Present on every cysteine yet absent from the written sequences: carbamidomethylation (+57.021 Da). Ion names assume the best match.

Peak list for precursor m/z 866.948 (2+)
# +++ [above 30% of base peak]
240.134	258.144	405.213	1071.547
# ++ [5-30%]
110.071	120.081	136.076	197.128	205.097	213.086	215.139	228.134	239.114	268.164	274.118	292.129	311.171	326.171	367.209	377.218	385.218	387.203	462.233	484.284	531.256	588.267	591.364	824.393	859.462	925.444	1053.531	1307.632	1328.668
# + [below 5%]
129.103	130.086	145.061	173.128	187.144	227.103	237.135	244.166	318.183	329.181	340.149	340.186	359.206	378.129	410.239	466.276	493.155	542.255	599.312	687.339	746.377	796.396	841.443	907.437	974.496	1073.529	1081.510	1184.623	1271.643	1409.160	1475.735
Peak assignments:
ion	m/z
y9	1071.547
b2-H2O	240.134
b3	405.213
b2	258.144
Imm-F	120.081
y3	385.218
b5-H2O	531.256
b4	462.233
y12	1328.668
internal FGS-H2O	274.118
Imm-H	110.071
y9-H2O	1053.531
internal PDIFD	588.267
b3-H2O	387.203
internal HT	239.114
y3-H2O	367.209
y7	859.462
a3	377.218
internal FGS	292.129
internal PD	213.086
y4	484.284
internal IPD	326.171
internal FG	205.097
internal VH	237.135
y4-H2O	466.276
y13	1475.735
y1-H2O	129.103
y5	599.312
y6	746.377
y10	1184.623
y11	1271.643
y1-NH3	130.086
y7-H2O	841.443
b1	145.061
y8	974.496
Proposed peptides:
- [Carbamyl]-TIFGSIPDIFDVHTK (fairly high)
Mods: carbamylation on the N-terminus; Monoisotopic mass: 1731.8832 Da; Matched intensity: 76%; From protein: Protein ECT2 (ECT2, Q9H8V3); Residues: 500-514; Species: Homo sapiens; Precursor neutral mass: 1731.881 Da; Order not shown by the fragments: H13-K15

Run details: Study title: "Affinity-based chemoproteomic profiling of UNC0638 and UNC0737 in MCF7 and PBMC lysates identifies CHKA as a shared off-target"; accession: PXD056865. The specimen is from Homo sapiens. Conditions of this sample: strain: MCF7; material: whole cell lysate; extract: affinity pull-down on immobilised UNC0965 (biotinylated UNC0638). Enzymatic digestion was performed using trypsin. Spectrometer: Q Exactive. Peaks come from MaxQuant's processed lists, in which most multiply charged fragments are given as 1+.